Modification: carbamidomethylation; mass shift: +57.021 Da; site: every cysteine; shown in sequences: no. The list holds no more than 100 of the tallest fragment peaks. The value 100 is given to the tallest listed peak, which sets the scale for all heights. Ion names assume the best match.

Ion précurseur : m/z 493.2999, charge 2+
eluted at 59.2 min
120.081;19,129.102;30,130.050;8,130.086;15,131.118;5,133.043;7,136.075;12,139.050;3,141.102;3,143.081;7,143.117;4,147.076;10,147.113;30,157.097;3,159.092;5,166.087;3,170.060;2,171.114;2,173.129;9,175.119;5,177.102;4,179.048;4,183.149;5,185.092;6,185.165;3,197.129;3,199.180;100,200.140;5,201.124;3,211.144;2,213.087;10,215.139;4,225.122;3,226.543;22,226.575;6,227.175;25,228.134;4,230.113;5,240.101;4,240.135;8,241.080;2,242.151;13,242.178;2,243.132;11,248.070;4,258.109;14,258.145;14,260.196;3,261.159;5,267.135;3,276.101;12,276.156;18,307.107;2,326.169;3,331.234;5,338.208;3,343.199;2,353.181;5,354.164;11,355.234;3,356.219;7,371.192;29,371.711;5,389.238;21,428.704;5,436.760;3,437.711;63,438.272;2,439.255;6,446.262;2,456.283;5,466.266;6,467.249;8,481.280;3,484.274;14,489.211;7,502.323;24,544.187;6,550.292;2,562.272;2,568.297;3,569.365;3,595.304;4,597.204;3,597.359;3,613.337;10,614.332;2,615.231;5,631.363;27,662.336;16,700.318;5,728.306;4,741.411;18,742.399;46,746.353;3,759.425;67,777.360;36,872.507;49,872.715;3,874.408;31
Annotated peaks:
147.11: y1 +K
276.16: y2 +E
389.24: y3 +L
502.32: y4 +L
631.36: y5 +E
759.43: y6 +Q
872.51: y7 +L
436.76: y7^2
227.18: b2 +IL
355.23: b3 +Q
484.27: b4 +E
597.36: b5 +L
129.10: y1-H2O
130.09: y1-NH3
258.15: y2-H2O
741.41: y6-H2O
742.40: y6-NH3
338.21: b3-NH3
466.27: b4-H2O
467.25: b4-NH3
199.18: a2
456.28: a4
569.37: a5
215.14: internal EL-CO
225.12: internal EL-H2O
230.11: internal QE-CO
242.15: internal LQ
243.13: internal EL
258.11: internal QE
353.18: internal LQE-H2O
356.22: internal ELL
371.19: internal LQE
Proposed peptides: {"ILQELLEK": "99%"}
PTMs: none
Theoretical neutral mass: 984.5855 Da
Explained intensity: 57%
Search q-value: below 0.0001
Taxon: Fervidobacterium pennivorans
Measured neutral mass: 984.585 Da
Order not fixed by the main ion series: none

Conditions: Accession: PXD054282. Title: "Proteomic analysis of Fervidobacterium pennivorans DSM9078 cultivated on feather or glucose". Taxon: Fervidobacterium pennivorans DSM 9078. Recorded for this sample: strain: DSM 9078; genome: CP003260. For digestion, trypsin was used. Note that the instrument was Orbitrap Exploris 480.